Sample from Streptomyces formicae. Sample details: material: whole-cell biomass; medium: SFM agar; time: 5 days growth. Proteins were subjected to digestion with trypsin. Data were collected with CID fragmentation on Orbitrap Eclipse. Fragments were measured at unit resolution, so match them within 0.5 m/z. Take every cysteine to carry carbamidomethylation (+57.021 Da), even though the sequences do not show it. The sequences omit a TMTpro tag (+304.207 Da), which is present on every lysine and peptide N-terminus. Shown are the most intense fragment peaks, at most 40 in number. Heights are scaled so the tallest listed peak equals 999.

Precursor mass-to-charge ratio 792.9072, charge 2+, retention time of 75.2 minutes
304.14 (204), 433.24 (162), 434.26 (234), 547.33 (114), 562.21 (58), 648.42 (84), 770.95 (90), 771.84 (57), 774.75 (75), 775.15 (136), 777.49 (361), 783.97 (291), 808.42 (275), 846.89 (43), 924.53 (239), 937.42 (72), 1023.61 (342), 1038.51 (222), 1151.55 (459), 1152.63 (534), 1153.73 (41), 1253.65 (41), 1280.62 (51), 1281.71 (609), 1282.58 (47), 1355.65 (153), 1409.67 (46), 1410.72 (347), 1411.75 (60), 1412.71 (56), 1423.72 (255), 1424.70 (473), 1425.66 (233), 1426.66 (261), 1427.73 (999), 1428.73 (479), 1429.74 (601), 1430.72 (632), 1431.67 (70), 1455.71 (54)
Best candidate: ELTEFVEEER (99%)
Elemental formula: C63[13C]7H110N14[15N]2O25 | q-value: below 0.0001 | Protein match: Uracil-DNA glycosylase (ung, A0A291Q3N1) | Protein positions: 26-35 | Protein's organism: Streptomyces formicae
Ions assigned:
304.14 204 y2
433.24 162 y3
434.26 234 b1
547.33 114 b2
562.21 58 y4
648.42 84 b3
770.95 90 ?
771.84 57 ?
774.75 75 ?
775.15 136 ?
777.49 361 b4
783.97 291 precursor-H2O²⁺
808.42 275 y6
846.89 43 ?
924.53 239 b5
937.42 72 y7
1023.61 342 b6
1038.51 222 y8
1151.55 459 y9
1152.63 534 b7
1153.73 41 b7 iso1
1253.65 41 a8
1280.62 51 ?
1281.71 609 b8
1282.58 47 b8 iso1
1355.65 153 ?
1409.67 46 ?
1410.72 347 b9
1411.75 60 b9 iso1
1412.71 56 ?
1423.72 255 ?
1424.70 473 ?
1425.66 233 ?
1426.66 261 ?
1427.73 999 ?
1428.73 479 ?
1429.74 601 ?
1430.72 632 ?
1431.67 70 ?
1455.71 54 ?